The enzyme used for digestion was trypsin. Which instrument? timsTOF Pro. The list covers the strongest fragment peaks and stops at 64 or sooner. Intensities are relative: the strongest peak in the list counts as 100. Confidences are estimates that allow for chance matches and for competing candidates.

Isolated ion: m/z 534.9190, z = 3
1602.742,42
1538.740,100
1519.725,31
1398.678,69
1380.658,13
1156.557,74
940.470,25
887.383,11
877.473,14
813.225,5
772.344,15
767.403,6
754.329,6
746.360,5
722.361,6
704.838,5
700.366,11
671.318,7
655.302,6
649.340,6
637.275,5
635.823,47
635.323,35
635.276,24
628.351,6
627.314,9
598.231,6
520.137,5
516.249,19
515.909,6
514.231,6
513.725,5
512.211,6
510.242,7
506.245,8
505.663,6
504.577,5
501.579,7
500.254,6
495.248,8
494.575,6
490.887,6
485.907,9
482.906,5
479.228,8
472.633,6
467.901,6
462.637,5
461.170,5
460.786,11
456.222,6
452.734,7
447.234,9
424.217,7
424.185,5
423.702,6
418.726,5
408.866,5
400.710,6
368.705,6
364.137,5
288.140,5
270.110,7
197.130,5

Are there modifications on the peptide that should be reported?
Yes, this peptide has oxidation on M2.

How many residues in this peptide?
13 amino acid residues.

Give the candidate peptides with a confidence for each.
GM(+15.99)EIIRDHEAMER - firm

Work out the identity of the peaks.
270.110 [b3-CH4SO] | 461.170 [int EAME] | 506.245 [y4] | 513.725 [y8-NH3^2] | 514.231 [y8-NH3^2 iso1] | 515.909 [y12^3] | 635.276 [y5] | 635.323 [y10^2] | 635.823 [y10^2 iso1] | 754.329 [y6-H2O] | 767.403 [b7-CH4SO] | 772.344 [y6] | 887.383 [y7] | 1156.557 [y9] | 1380.658 [y11-H2O] | 1398.678 [y11] | 1602.742 [parent]